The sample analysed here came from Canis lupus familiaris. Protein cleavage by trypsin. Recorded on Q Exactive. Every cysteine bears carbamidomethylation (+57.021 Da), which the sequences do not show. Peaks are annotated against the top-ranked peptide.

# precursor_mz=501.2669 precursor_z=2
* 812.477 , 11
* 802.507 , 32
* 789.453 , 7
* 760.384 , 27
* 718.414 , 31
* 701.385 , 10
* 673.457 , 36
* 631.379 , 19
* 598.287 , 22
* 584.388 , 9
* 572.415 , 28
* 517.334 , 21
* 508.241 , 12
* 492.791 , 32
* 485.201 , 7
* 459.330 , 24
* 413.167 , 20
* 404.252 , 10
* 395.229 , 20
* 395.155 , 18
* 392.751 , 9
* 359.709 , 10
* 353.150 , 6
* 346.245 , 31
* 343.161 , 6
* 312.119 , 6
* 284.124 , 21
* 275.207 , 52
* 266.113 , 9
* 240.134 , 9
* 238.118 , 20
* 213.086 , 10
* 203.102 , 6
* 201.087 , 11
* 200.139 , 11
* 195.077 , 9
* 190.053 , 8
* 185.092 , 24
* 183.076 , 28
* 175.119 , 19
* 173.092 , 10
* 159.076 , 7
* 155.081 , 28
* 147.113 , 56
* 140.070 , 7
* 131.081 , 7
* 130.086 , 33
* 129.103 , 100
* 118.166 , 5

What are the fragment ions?
147.113 y1
275.207 y2
404.252 y3
517.334 y4
631.379 y5
718.414 y6
359.709 y6++
789.453 y7
395.229 y7++
213.086 b2
284.124 b3
485.201 b5
598.287 b6
129.103 y1-H2O
130.086 y1-NH3
701.385 y6-NH3
195.077 b2-H2O
266.113 b3-H2O
353.150 b4-H2O
185.092 a2

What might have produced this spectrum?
{"[Gln->pyro-Glu]-QTASNLEKK": "99%"}
Probable second peptide in the scan: EAETLIAKK, charge 2, m/z 501.80; its peaks: b2 201.087, y3 346.245, y4 459.330, y5 572.415, y7 802.507